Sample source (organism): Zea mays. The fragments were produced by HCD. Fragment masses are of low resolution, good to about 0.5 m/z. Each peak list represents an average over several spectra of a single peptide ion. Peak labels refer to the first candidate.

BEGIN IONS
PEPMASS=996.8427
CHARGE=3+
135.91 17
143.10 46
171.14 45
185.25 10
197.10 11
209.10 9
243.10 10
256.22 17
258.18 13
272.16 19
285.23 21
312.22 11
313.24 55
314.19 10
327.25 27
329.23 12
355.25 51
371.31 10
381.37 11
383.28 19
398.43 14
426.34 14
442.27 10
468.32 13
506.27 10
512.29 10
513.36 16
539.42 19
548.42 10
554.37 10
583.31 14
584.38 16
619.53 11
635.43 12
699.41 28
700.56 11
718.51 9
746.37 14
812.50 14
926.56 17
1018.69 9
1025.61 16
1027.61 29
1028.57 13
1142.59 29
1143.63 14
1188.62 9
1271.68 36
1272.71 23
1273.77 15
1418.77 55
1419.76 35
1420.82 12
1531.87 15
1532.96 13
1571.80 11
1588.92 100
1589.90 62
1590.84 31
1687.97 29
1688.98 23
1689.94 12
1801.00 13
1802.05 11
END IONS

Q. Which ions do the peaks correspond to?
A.
355.25 → y_3
468.32 → y_4
539.42 → y_5
699.41 → y_6
812.50 → y_7
926.56 → y_8
1027.61 → y_9
1142.59 → y_10
1271.68 → y_11
1418.77 → y_12
1531.87 → y_13
1588.92 → y_14
1687.97 → y_15
1801.00 → y_16
171.14 → b_2
313.24 → b_4
426.34 → b_5
554.37 → b_6
1025.61 → b_11
513.36 → b_11²⁺
1188.62 → b_12
1571.80 → y_14-NH3
143.10 → a_2
285.23 → a_4
700.56 → y_6 M+1
1028.57 → y_9 M+1
1143.63 → y_10 M+1
1272.71 → y_11 M+1
1419.76 → y_12 M+1
1532.96 → y_13 M+1
1589.90 → y_14 M+1
1688.98 → y_15 M+1
1802.05 → y_16 M+1

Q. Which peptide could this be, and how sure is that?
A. AVAALQEAAEAYLVGLFEDTNLC(cam)AIHAK
Chance of being right: 99%
Competing matches: none in contention

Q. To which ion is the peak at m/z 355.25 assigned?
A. The ion observed at m/z 355.25 is y_3. It represents the last 3 residues (HAK), charge 1+.

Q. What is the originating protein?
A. Histone H3.2 (H3C2, P69246), residues 89 to 116.

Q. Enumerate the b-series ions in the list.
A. b2, b4, b5, b6, b11 and b12.